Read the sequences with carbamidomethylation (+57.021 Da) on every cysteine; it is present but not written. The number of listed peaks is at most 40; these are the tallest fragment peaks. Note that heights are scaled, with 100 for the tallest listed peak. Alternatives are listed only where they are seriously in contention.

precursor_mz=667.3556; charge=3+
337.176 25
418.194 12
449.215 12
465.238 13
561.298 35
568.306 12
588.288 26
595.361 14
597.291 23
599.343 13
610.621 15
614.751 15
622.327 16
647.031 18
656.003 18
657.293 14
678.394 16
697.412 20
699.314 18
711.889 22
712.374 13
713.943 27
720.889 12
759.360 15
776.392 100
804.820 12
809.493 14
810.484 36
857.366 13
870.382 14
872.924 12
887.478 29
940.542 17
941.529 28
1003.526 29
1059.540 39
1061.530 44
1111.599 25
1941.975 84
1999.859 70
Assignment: KQPGAITLMGGGIQSLSADR
Assignment confidence: 90%
Modified residues: none | Calculated monoisotopic mass: 1999.0521 Da | Error: -3.5 ppm | Bond coverage: 7 of 19 | Source protein: ADP-ribosylation factor-binding protein GGA2 (Gga2, Q6P5E6) | Location: 388-407
Peak annotations: 776.392 (y7) | 561.298 (y5) | 1003.526 (y10) | 1111.599 (b12) | 711.889 (b15-NH3^2+) | 940.542 (b9) | 678.394 (b7-H2O) | 759.360 (y7-NH3) | 809.493 (b8) | 595.361 (b6) | 465.238 (y9-NH3^2+)

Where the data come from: Species of origin: Mus musculus. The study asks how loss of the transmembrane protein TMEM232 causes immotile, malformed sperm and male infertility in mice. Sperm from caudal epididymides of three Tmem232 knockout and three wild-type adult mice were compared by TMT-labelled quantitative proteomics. Conditions of this sample: material: sperm from caudal epididymis; time: 8 weeks old; multiplexed genotypes: Tmem232 knockout and wild type. Digestion: trypsin. Acquisition was done on timsTOF Pro. Note that fragments of known charge are reported as if singly charged.